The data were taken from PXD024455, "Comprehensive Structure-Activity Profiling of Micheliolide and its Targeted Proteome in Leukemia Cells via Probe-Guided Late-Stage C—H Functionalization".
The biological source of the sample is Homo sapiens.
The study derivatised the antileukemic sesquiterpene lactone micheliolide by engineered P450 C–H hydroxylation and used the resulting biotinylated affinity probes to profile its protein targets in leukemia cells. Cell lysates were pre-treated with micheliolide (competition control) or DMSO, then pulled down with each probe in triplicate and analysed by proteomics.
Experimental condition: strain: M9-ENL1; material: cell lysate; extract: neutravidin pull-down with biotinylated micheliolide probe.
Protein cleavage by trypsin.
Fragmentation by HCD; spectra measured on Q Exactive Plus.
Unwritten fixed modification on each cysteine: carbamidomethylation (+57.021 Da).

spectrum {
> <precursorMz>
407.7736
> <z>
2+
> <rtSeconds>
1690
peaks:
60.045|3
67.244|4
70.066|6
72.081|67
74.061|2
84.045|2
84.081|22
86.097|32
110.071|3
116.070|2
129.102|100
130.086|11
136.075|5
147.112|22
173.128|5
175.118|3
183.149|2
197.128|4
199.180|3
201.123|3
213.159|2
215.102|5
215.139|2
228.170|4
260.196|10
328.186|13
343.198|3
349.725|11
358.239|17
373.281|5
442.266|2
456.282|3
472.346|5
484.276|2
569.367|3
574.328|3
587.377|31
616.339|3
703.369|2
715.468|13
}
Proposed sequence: VKDVLLK
Certainty: confident
Calculated monoisotopic mass: 813.5324 Da | Explained intensity: 87% | Bonds covered: 6 of 6 | Measured neutral mass: 813.533 Da
Identified fragments:
- y1, 147.112
- y2, 260.196
- y3, 373.281
- y4, 472.346
- y5, 587.377
- y6, 715.468
- y6^2, 358.239
- b2, 228.170
- b3, 343.198
- b4, 442.266
- y1-18, 129.102
- y1-17, 130.086
- y5-18, 569.367
- y6-17^2, 349.725
- internal VL, 213.159
- internal DV, 215.102
- internal DVL, 328.186
- internal KDVL, 456.282
- imm V, 72.081
- imm K-17, 84.081
- imm L/I, 86.097